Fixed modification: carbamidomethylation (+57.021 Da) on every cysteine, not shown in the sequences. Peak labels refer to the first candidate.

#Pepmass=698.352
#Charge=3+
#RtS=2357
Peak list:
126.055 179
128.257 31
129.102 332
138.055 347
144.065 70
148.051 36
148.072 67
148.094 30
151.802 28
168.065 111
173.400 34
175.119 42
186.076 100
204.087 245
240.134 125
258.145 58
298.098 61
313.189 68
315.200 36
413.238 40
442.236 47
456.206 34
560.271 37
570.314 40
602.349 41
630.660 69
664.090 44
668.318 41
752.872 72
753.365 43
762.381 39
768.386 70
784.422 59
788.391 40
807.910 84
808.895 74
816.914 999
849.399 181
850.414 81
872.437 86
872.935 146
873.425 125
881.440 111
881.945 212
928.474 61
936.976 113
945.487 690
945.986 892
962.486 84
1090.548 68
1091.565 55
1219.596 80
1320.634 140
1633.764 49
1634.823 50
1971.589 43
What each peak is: y3 = 315.20; y5 = 602.35; y6 = 762.38; y7 = 849.40; y8 = 962.49; y9 = 1090.55; y10 = 1219.60; y11 = 1320.63; y13^2 = 768.39; y14^2 = 816.91; y15^2 = 881.44; b2 = 258.15; b4 = 442.24; b5 = 570.31; b8 = 928.47; b13^2 = 788.39; b15^2 = 872.44; y1-H2O = 129.10; y14-H2O^2 = 807.91; y15-NH3^2 = 872.94; b2-H2O = 240.13; ox HexNAc fragment = 138.06; ox HexNAc fragment = 144.07; ox HexNAc-2H2O = 168.07; ox HexNAc-H2O = 186.08; ox HexNAc = 204.09; Y0^3 = 630.66; Y0^2 = 945.49; int. PSK = 313.19; y15^2 13C = 881.95; Y0^2 13C = 945.99
Best candidate: KEPSKTEQLSCMRPAK with O-linked sugar of composition HexNAc1 (+203.079 Da) (unlocalised)
Estimated probability: 0.90
Could also be: n/a
Precursor neutral mass: 2092.034 Da

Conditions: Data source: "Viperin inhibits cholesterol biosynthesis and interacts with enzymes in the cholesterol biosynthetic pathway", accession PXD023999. Sample organism: Homo sapiens. The sample: strain: HEK293T; material: cells; genotype: 3x-FLAG-viperin overexpression; treatment: anti-FLAG pull-down; extract: anti-FLAG immunoprecipitation. Proteolytic enzyme: trypsin. Instrument used: Orbitrap Fusion. Fragmentation used: HCD.